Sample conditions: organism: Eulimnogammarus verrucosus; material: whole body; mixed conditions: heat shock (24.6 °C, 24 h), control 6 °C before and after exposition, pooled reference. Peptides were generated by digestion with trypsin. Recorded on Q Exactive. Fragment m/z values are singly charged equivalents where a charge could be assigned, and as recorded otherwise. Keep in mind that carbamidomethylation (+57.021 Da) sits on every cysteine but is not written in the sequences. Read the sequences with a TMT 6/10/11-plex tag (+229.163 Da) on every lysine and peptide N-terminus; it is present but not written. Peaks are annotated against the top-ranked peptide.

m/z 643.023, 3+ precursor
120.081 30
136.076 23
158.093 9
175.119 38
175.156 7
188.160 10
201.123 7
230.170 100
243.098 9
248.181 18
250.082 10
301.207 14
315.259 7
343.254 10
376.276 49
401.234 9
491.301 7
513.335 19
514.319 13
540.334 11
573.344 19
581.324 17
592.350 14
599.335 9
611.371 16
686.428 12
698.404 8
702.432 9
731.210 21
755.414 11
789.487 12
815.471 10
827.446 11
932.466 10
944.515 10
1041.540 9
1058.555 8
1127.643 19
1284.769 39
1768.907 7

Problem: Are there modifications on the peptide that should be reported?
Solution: No.

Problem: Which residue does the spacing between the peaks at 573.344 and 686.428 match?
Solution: The gap amounts to 113.084; the matching residue is leucine or isoleucine (L/I) at residue mass 113.084.

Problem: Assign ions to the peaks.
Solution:
intact tag: 230.170
y1: 376.276
b3: 573.344
y2: 513.335
b4: 686.428
b1: 343.254
b5: 815.471
b7: 1058.555
a1: 315.259

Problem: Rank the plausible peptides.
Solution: ITELEQDLNEHK - 0.99